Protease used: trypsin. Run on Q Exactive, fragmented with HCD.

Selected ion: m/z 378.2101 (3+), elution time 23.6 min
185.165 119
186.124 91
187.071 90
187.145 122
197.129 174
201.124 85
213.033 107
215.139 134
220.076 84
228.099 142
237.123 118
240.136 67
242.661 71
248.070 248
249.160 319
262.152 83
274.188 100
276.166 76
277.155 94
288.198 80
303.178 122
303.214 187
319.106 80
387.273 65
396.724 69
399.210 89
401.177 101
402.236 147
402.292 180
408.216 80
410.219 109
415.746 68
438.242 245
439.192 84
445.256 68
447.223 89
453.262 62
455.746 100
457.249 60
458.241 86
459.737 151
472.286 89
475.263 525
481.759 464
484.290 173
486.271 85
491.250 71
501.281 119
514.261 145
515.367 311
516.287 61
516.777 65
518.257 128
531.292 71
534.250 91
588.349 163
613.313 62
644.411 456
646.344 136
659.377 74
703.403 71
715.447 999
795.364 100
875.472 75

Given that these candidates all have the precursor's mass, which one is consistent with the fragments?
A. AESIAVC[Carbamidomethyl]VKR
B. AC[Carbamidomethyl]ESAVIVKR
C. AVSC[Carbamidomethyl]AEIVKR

C, that is, AVSC[Carbamidomethyl]AEIVKR. Matched ions (b and y): 2 for A, 3 for B and 8 for C.

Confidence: confident, 99%
Assignments:
  240.14 b3-H2O
  303.21 y2
  319.11 SC[Carbamidomethyl]A internal
  438.24 y7^2+
  481.76 y8^2+
  515.37 y4
  531.29 y9^2+
  644.41 y5
  715.45 y6
  875.47 y7